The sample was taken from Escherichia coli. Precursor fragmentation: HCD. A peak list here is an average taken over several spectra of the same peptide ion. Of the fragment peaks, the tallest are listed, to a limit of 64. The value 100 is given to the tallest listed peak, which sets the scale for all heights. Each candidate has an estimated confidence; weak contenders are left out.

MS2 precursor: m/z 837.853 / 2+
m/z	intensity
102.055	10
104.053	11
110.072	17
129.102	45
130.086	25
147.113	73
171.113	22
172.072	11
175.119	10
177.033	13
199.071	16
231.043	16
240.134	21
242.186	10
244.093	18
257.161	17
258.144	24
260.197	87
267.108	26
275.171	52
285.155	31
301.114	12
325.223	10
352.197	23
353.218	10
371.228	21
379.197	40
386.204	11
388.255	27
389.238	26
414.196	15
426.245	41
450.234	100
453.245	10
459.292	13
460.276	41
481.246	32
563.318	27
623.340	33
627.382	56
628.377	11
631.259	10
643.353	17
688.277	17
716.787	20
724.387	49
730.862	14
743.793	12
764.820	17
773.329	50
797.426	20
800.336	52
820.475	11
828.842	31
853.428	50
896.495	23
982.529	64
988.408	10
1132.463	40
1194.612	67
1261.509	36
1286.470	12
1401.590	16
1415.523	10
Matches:
#1 LGNEC(gsh)ETYAELK - almost certain, 99%
Share of listed intensity explained: 39%
Protein match: Maltoporin (lamB, P02943)
Order not shown by the fragments: L1-G2
Fragment annotation: 102.06 [Imm-E]; 129.10 [y1-H2O]; 130.09 [y1-NH3]; 147.11 [y1]; 171.11 [b2]; 242.19 [y2-H2O]; 257.16 [a3]; 260.20 [y2]; 285.16 [b3]; 301.11 [int GNE]; 371.23 [y3-H2O]; 386.20 [a4]; 389.24 [y3]; 414.20 [b4]; 460.28 [y4]; 623.34 [y5]; 631.26 [y8²⁺]; 724.39 [y6]; 743.79 [y10-H2O²⁺]; 828.84 [precursor-H2O²⁺]; 853.43 [y7]; 1261.51 [y8]; 1286.47 [b9]